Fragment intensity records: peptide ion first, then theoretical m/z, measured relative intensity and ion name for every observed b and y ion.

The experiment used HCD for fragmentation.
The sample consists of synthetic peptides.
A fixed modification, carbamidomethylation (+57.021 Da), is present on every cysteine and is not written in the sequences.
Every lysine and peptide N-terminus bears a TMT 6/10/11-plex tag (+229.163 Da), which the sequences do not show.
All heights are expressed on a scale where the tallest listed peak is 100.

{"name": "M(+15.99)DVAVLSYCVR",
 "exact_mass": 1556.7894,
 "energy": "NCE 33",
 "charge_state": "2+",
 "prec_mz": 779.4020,
 "MZ": [175.119, 274.187, 377.206, 434.218, 492.233, 591.301, 597.281, 662.338, 684.313, 761.406, 797.397, 874.491, 896.466, 961.523, 967.503, 1066.571, 1181.598, 1284.617, 1383.685],
 "relInt": [100, 19, 22, 11, 46, 16, 14, 26, 34, 40, 43, 17, 26, 12, 51, 76, 41, 4, 3],
 "ion": ["y1", "y2", "b1", "y3", "b2", "b3", "y4", "b4", "y5", "b5", "y6", "b6", "y7", "b7", "y8", "y9", "y10", "b9", "b10"]}

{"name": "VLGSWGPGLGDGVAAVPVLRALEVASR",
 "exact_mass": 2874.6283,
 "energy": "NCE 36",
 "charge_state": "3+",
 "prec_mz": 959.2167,
 "MZ": [175.119, 329.239, 432.257, 442.323, 499.344, 586.376, 605.867, 726.438, 745.420, 772.456, 804.483, 829.477, 890.507, 926.530, 975.560, 983.551, 1024.087, 1052.597, 1096.635, 1113.674, 1145.637, 1189.153, 1210.727, 1217.664, 1222.697, 1268.684, 1274.206, 1325.705],
 "relInt": [22, 30, 13, 17, 9, 17, 9, 4, 9, 17, 100, 22, 9, 9, 4, 13, 22, 26, 9, 4, 13, 9, 9, 30, 9, 22, 30, 4],
 "ion": ["y1", "b1", "y4", "b2", "b3", "b4", "y11++", "y14++", "y7", "b5", "y16++", "b6", "y18++", "b7", "y20++", "b8", "y21++", "y22++", "b9", "y10", "y23++", "y24++", "y11", "y25++", "b23++", "b11", "y26++", "b12"]}

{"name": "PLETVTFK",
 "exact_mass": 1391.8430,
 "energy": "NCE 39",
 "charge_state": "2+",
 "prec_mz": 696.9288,
 "MZ": [327.223, 376.276, 440.307, 523.344, 533.821, 569.350, 624.392, 670.397, 723.460, 769.466, 824.508, 870.513, 953.551, 1017.582, 1066.635],
 "relInt": [7, 100, 37, 36, 3, 62, 64, 45, 23, 31, 33, 19, 16, 6, 7],
 "ion": ["b1", "y1", "b2", "y2", "y7++", "b3", "y3", "b4", "y4", "b5", "y5", "b6", "y6", "b7", "y7"]}

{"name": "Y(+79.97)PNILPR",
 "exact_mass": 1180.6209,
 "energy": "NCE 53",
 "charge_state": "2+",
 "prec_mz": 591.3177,
 "MZ": [175.119, 272.172, 385.256, 473.200, 498.340, 570.253, 612.383, 684.296, 709.436, 797.380],
 "relInt": [57, 54, 9, 100, 5, 5, 2, 57, 7, 2],
 "ion": ["y1", "y2", "y3", "b1", "y4", "b2", "y5", "b3", "y6", "b4"]}

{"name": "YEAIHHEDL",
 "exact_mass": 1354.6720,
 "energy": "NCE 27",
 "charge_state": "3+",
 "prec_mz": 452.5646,
 "MZ": [132.102, 247.129, 325.648, 382.190, 393.234, 417.709, 422.232, 490.761, 513.230, 522.276, 555.282, 593.313, 612.796, 650.289, 706.397, 763.373, 843.456],
 "relInt": [17, 9, 3, 3, 6, 2, 5, 16, 5, 18, 23, 35, 100, 13, 12, 2, 17],
 "ion": ["y1", "y2", "y5++", "y6++", "b1", "y7++", "b5++", "b6++", "y4", "b2", "b7++", "b3", "b8++", "y5", "b4", "y6", "b5"]}

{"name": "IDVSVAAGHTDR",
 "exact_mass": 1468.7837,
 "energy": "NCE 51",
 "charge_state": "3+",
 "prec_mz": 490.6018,
 "MZ": [175.119, 264.630, 290.146, 343.254, 391.194, 458.281, 528.253, 557.350, 585.274, 644.382, 656.311, 727.348, 743.450],
 "relInt": [28, 3, 4, 14, 11, 100, 2, 23, 4, 22, 3, 3, 2],
 "ion": ["y1", "y4++", "y2", "b1", "y3", "b2", "y4", "b3", "y5", "b4", "y6", "y7", "b5"]}

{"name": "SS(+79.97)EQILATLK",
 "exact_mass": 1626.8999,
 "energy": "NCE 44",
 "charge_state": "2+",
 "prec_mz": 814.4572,
 "MZ": [317.202, 376.276, 484.201, 489.360, 590.407, 661.445, 741.302, 774.529, 854.386, 1015.671],
 "relInt": [50, 100, 5, 44, 40, 38, 13, 18, 6, 3],
 "ion": ["b1", "y1", "b2", "y2", "y3", "y4", "b4", "y5", "b5", "y7"]}

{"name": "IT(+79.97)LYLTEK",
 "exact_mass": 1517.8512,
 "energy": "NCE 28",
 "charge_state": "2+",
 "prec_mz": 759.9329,
 "MZ": [343.254, 376.276, 505.318, 524.268, 606.366, 637.352, 719.450, 800.416, 882.513, 913.500, 995.597, 1143.590, 1176.611],
 "relInt": [57, 47, 21, 46, 43, 24, 60, 31, 68, 15, 100, 5, 4],
 "ion": ["b1", "y1", "y2", "b2", "y3", "b3", "y4", "b4", "y5", "b5", "y6", "b7", "y7"]}

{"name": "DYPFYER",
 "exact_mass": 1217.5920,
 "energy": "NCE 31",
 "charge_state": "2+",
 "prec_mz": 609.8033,
 "MZ": [175.119, 304.162, 345.197, 467.225, 508.260, 605.313, 614.293, 711.346, 752.382, 874.409, 915.445, 1044.488],
 "relInt": [94, 5, 70, 2, 56, 11, 2, 35, 82, 100, 42, 55],
 "ion": ["y1", "y2", "b1", "y3", "b2", "b3", "y4", "y5", "b4", "y6", "b5", "b6"]}

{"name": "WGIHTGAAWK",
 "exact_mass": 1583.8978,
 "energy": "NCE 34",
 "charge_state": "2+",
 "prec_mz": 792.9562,
 "MZ": [376.276, 416.250, 473.271, 476.764, 500.282, 512.282, 562.355, 585.335, 586.355, 633.392, 704.429, 723.414, 761.451, 824.462, 862.498, 881.483, 952.520, 999.557, 1023.557, 1112.641, 1169.663, 1209.637],
 "relInt": [64, 50, 65, 6, 9, 3, 53, 15, 100, 37, 18, 60, 77, 28, 76, 10, 24, 81, 31, 10, 32, 13],
 "ion": ["y1", "b1", "b2", "b7++", "y7++", "b8++", "y2", "y9++", "b3", "y3", "y4", "b4", "y5", "b5", "y6", "b6", "b7", "y7", "b8", "y8", "y9", "b9"]}

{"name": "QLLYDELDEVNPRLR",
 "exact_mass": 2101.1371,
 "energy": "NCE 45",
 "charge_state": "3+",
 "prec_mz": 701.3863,
 "MZ": [175.119, 271.182, 288.203, 328.204, 358.229, 377.738, 442.259, 471.313, 499.773, 541.357, 556.315, 584.397, 620.836, 655.400, 747.460, 754.468, 862.487, 883.511, 964.520, 991.530, 998.538, 1104.614, 1111.622, 1219.641, 1240.664, 1518.755],
 "relInt": [41, 18, 14, 4, 100, 10, 15, 95, 1, 13, 2, 70, 4, 6, 14, 4, 52, 6, 5, 17, 3, 1, 1, 6, 2, 1],
 "ion": ["y1", "y4++", "y2", "y5++", "b1", "y6++", "y7++", "b2", "y8++", "y4", "y9++", "b3", "y10++", "y5", "b4", "y6", "b5", "y7", "b14++", "b6", "y8", "b7", "y9", "b8", "y10", "y12"]}

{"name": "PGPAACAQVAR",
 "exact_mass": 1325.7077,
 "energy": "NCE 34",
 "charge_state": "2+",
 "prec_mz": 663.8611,
 "MZ": [175.119, 246.156, 327.223, 345.224, 384.244, 472.243, 473.283, 481.297, 544.320, 552.334, 623.371, 704.351, 775.388, 783.402, 846.425, 854.439, 943.478, 982.498, 1000.499, 1081.566, 1152.603],
 "relInt": [100, 10, 5, 7, 75, 3, 4, 3, 7, 22, 38, 9, 13, 25, 5, 20, 29, 34, 28, 18, 26],
 "ion": ["y1", "y2", "b1", "y3", "b2", "y9++", "y4", "b3", "y5", "b4", "b5", "y6", "y7", "b6", "y8", "b7", "y9", "b8", "y10", "b9", "b10"]}

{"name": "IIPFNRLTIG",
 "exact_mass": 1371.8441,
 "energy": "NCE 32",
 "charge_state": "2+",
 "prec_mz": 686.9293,
 "MZ": [189.123, 343.254, 456.338, 485.805, 542.347, 592.871, 649.413, 673.399, 700.460, 814.502, 917.520, 1030.604],
 "relInt": [3, 53, 63, 16, 4, 11, 11, 3, 8, 4, 100, 56],
 "ion": ["y2", "b1", "b2", "b6++", "b7++", "b8++", "b9++", "y6", "b4", "b5", "y8", "y9"]}

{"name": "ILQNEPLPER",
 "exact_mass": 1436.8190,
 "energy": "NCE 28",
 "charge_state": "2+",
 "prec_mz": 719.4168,
 "MZ": [175.119, 343.254, 401.214, 456.338, 584.397, 611.351, 698.440, 827.482, 854.437, 924.535, 982.495, 1037.619, 1095.579, 1263.715],
 "relInt": [54, 59, 19, 26, 18, 100, 18, 86, 12, 5, 17, 38, 48, 22],
 "ion": ["y1", "b1", "y3", "b2", "b3", "y5", "b4", "b5", "y7", "b6", "y8", "b7", "y9", "b9"]}